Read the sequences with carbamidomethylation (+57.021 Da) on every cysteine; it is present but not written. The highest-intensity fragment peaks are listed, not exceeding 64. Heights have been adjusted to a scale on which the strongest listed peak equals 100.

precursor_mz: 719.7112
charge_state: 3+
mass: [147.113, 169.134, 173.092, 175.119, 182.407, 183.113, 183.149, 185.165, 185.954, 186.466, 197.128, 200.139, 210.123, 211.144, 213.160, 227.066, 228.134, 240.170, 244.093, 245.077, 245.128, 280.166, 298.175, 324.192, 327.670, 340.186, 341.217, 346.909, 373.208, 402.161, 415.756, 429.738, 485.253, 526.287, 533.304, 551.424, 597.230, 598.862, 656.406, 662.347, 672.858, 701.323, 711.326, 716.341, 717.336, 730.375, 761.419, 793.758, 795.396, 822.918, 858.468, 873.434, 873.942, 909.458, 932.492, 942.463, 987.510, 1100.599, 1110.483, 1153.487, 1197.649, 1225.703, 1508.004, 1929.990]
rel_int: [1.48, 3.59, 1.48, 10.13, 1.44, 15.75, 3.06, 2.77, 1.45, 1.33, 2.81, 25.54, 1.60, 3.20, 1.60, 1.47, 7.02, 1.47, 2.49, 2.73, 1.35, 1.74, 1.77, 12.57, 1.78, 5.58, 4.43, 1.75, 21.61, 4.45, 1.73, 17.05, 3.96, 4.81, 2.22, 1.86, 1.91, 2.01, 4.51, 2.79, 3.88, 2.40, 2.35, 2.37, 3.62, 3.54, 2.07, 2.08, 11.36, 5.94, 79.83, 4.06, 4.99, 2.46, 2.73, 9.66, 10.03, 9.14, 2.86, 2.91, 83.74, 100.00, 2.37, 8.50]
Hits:
1) QVLATGQDFPLEPVEETKR (confidence 0.99)
Modifications: none
Mass error: +0.2 ppm
Intensity explained: 64%
Bond coverage: 14 of 18
Stretches of unproven order: Q1-V2, G6-Q7, E16-K18
Peak annotations:
m/z 169.134: int. PV-CO
m/z 173.092: int. AT
m/z 175.119: y1+
m/z 183.149: int. PL-CO
m/z 185.165: int. VL-CO
m/z 197.128: int. PV
m/z 200.139: a2+
m/z 210.123: b2-H2O+
m/z 211.144: int. PL
m/z 213.160: int. VL
m/z 228.134: b2+
m/z 244.093: int. QD
m/z 245.128: int. FP
m/z 324.192: b3-NH3+
m/z 340.186: int. PLE
m/z 341.217: b3+
m/z 402.161: int. TGQD
m/z 429.738: y7++
m/z 485.253: y8-H2O++
m/z 533.304: y4+
m/z 662.347: y5+
m/z 672.858: y11++
m/z 730.375: y12++
m/z 761.419: y6+
m/z 795.396: b8-H2O+
m/z 822.918: y14++
m/z 858.468: y7+
m/z 873.434: y15++
m/z 873.942: y15++ iso1
m/z 942.463: b9-H2O+
m/z 987.510: y8+
m/z 1100.599: y9+
m/z 1197.649: y10+
m/z 1929.990: y17+

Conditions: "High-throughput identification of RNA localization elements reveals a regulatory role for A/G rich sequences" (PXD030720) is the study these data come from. Taxon: Mus musculus. The proteins underwent trypsin digestion. The experiment used Q Exactive HF as its mass spectrometer. The peak lists were processed by MaxQuant, which moves fragments of known charge to their 1+ m/z.